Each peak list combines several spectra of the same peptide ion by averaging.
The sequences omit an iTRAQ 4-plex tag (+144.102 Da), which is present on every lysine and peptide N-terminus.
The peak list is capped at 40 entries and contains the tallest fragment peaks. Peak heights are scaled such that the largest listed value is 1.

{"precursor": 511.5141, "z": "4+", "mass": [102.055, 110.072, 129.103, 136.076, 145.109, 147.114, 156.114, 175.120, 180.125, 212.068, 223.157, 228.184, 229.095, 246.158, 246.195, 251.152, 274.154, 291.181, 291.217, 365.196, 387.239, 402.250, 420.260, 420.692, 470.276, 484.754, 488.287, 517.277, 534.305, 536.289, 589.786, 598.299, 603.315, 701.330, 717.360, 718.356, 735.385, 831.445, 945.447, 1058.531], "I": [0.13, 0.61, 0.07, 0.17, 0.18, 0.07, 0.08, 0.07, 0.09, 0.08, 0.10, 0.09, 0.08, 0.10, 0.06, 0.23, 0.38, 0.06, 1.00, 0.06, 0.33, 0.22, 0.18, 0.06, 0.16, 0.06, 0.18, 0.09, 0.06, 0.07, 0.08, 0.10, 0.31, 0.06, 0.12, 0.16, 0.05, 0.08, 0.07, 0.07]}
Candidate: EITDNNNLHLSNNEK
Match confidence: secure, 99%
Modifications: only the fixed ones | Share of listed intensity explained: 84% | Bond coverage: 12 of 14
Marked peaks:
  291.22 y1
  420.26 y2
  534.31 y3
  735.39 y5
  274.15 b1
  387.24 b2
  488.29 b3
  603.32 b4
  717.36 b5
  945.45 b7
  1058.53 b8
  598.30 b9++
  402.25 y2-H2O
  517.28 y3-NH3
  718.36 y5-NH3
  831.45 y6-NH3
  484.75 y7-NH3++
  470.28 b3-H2O
  589.79 b9-NH3++
  246.16 a1
  223.16 LH-CO internal
  229.10 NN internal
  251.15 LH internal
  365.20 NLH internal
  102.06 immonium E
  110.07 immonium H
  145.11 whole tag

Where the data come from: The biological material was derived from Plasmodium falciparum. Fragmented using HCD.